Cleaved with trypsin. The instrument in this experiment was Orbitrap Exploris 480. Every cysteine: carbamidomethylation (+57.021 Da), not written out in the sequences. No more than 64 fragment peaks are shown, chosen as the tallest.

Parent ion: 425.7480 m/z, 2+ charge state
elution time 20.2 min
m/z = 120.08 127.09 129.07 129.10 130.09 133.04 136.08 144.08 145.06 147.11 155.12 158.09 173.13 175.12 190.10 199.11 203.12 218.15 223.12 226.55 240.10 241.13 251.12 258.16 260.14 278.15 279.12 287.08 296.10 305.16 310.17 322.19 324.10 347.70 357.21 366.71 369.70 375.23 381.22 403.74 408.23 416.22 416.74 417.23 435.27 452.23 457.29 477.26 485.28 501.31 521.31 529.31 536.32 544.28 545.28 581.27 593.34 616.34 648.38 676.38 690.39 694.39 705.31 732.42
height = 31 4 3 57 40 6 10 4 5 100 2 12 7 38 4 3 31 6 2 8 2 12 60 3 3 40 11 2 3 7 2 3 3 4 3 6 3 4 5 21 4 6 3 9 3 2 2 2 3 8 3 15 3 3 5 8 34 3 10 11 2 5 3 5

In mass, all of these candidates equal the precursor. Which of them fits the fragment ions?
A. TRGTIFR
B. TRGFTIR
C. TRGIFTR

TRGTIFR, listed as A. b and y ion matches: 10 for A, 6 for B and 6 for C.

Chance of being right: 99%
Annotation:
175.12: y1
593.34: y5
120.08: F immonium
529.31: b5
158.09: y1-NH3
241.13: b2-NH3
676.38: b6
648.38: a6
417.23: p-NH3^2+
501.31: a5
305.16: y2-NH3
366.71: y6-NH3^2+
416.22: b4
732.42: y6-NH3
375.23: y6^2+
322.19: y2
536.32: y4
416.74: p-H2O^2+
258.16: b2
435.27: y3